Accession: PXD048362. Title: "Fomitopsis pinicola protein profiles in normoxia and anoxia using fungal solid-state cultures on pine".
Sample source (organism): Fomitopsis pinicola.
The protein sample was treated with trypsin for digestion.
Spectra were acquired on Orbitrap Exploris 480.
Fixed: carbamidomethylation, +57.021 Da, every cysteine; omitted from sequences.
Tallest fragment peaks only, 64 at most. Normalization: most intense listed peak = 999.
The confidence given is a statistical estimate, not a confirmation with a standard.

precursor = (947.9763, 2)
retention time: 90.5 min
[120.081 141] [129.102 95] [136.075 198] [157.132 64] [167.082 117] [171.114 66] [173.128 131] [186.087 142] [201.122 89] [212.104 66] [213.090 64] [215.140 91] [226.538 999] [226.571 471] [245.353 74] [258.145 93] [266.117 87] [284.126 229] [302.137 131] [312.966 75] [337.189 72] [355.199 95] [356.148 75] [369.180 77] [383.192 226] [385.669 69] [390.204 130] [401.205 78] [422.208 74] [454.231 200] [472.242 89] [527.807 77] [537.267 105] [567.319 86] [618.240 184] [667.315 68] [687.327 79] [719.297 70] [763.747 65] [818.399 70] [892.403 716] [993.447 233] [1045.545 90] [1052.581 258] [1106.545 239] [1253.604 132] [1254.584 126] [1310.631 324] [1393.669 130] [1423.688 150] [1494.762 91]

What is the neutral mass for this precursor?
1893.938 Da, obtained as 2 × (m/z − 1.00728).

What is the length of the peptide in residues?
17 amino acid residues.

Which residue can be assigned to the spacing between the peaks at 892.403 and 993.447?
The two peaks differ by 101.044; this matches threonine (T), residue mass 101.048.

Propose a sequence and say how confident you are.
1. EATVALGFLTPEEFDQK - very high, 99%

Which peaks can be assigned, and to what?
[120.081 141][imm. F] [129.102 95][y1-18] [136.075 198][none] [157.132 64][none] [167.082 117][none] [171.114 66][VA internal] [173.128 131][TV-28 internal] [186.087 142][none] [201.122 89][TV internal] [212.104 66][none] [213.090 64][none] [215.140 91][LT internal] [226.538 999][none] [226.571 471][none] [245.353 74][none] [258.145 93][y2-17] [266.117 87][none] [284.126 229][b3-18] [302.137 131][b3] [312.966 75][none] [337.189 72][none] [355.199 95][none] [356.148 75][PEE internal] [369.180 77][none] [383.192 226][b4-18] [385.669 69][none] [390.204 130][y3] [401.205 78][b4] [422.208 74][none] [454.231 200][b5-18] [472.242 89][b5] [527.807 77][none] [537.267 105][y4] [567.319 86][b6-18] [618.240 184][PEEFD internal] [667.315 68][none] [687.327 79][none] [719.297 70][none] [763.747 65][none] [818.399 70][none] [892.403 716][y7] [993.447 233][y8] [1045.545 90][none] [1052.581 258][none] [1106.545 239][y9] [1253.604 132][y10] [1254.584 126][none] [1310.631 324][y11] [1393.669 130][none] [1423.688 150][y12] [1494.762 91][y13]

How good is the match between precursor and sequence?
Computed m/z 947.9753, giving +1.1 ppm error.